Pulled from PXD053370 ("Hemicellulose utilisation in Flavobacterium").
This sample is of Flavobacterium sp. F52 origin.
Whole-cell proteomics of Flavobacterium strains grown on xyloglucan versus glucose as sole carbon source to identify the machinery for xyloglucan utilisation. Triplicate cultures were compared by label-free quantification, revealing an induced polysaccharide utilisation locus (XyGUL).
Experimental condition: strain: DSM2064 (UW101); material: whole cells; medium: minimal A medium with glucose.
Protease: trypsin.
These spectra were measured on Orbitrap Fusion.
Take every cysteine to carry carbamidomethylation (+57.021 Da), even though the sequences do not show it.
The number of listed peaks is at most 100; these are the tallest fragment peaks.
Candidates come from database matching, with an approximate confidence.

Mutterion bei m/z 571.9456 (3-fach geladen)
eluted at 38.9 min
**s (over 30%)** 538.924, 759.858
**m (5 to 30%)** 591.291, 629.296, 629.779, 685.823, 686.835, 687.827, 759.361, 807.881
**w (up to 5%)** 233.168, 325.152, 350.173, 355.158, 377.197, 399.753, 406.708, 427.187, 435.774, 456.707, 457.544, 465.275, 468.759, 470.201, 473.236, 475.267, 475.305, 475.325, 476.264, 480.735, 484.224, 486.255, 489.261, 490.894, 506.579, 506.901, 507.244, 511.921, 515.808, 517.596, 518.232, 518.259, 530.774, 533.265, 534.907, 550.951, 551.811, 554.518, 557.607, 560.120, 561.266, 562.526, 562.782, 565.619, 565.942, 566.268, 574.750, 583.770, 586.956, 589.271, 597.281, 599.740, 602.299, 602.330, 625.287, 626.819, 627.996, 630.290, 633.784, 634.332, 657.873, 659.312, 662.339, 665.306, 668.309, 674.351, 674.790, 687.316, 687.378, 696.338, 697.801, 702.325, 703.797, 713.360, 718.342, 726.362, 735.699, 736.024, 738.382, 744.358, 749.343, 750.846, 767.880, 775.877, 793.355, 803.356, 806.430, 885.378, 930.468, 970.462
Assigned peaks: 377.197 (y3 +AMR), 476.264 (y4 +V), 591.291 (y5 +D), 685.823 (y11^2), 759.361 (y12^2 +F), 506.579 (y12^3), 807.881 (y13^2 +P), 538.924 (y13^3), 750.846 (y12-17^2), 406.708 (b7-17^2), 696.338 (b12-17^2), 565.942 (precursor-18^3), 566.268 (precursor-17^3), 473.236 (internal-PFLD), 486.255 (internal-LDKE), 759.858 (y12^2 M+1)
Putative peptide: VPFLDKEFM[Oxidation]DVAMR, probability 99%
Precursor error: -6.8 ppm
Intensity explained: 51%
Bonds covered: 6 of 13
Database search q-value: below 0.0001
Measured neutral mass: 1712.815 Da